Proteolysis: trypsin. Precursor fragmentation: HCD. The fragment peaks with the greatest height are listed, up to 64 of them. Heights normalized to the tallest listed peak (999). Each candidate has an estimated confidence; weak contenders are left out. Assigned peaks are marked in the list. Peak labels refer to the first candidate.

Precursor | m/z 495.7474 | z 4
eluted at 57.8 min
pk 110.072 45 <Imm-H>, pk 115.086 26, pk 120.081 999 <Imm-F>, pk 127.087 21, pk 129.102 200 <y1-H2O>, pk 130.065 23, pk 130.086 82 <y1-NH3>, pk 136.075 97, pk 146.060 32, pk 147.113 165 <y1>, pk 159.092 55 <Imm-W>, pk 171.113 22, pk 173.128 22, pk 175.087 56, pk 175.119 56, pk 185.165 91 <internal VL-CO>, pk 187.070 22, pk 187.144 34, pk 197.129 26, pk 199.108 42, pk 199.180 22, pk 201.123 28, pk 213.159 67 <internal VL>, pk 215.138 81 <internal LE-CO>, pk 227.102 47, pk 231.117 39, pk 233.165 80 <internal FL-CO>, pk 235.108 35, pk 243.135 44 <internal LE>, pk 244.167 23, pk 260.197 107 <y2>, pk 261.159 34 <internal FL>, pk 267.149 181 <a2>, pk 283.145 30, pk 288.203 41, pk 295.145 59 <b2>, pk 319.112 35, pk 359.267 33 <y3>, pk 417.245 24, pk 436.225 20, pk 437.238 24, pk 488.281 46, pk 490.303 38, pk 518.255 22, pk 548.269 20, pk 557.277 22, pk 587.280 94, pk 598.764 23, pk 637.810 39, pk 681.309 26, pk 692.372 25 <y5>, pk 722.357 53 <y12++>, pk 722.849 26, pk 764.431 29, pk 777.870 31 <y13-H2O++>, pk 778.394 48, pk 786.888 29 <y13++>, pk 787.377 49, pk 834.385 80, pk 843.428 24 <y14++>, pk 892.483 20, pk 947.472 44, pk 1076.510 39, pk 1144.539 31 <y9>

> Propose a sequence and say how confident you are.
FFLENGKHDEAWM(ox)VLK 0.98

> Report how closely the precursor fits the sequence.
The computed m/z is 495.7476; the error is therefore -0.3 ppm.